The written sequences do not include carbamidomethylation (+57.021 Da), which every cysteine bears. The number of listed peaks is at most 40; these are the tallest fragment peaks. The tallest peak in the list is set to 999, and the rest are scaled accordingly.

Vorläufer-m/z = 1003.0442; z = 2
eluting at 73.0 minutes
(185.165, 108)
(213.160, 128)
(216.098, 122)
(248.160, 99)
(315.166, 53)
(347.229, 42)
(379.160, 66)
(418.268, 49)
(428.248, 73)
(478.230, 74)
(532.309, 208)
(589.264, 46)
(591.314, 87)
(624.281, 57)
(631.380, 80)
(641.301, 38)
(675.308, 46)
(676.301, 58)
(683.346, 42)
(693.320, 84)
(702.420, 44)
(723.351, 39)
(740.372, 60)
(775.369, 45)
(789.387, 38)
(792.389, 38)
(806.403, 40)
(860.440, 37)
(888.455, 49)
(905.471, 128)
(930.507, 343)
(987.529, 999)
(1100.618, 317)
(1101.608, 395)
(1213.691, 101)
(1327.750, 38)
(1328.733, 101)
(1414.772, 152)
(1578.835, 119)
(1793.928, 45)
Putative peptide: IVSQYSNLLGPMAVNAVTK
Confidence in the match: 99%
Mods: none
Chemical formula: C89H149N23O27S
Theoretical neutral mass: 2004.0714 Da
Precursor error: +1.2 ppm
Cleavages seen: 14 of 18
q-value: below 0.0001
Identified fragments: {"185.17": "a2+", "213.16": "b2+", "216.10": "internal SQ", "248.16": "y2+", "315.17": "internal VSQ", "347.23": "y3+", "379.16": "internal SQY", "418.27": "y4+", "428.25": "b4+", "478.23": "internal VSQY", "532.31": "y5+", "591.31": "b5+", "631.38": "y6+", "702.42": "y7+", "775.37": "b7-NH3+", "792.39": "b7+", "888.46": "b8-NH3+", "905.47": "b8+", "930.51": "y9+", "987.53": "y10+", "1100.62": "y11+", "1213.69": "y12+", "1327.75": "y13+", "1414.77": "y14+"}

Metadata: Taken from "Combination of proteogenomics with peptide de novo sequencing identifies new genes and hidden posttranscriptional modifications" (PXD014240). Organism of origin: Sordaria macrospora. Sample details: strain: R19027 (wild type); genotype: wild type; genome: PRJNA391581; material: mycelium; time: 7 days; medium: BMM liquid medium; method: trypsin digestion, pH 8. Peptides were generated by digestion with trypsin.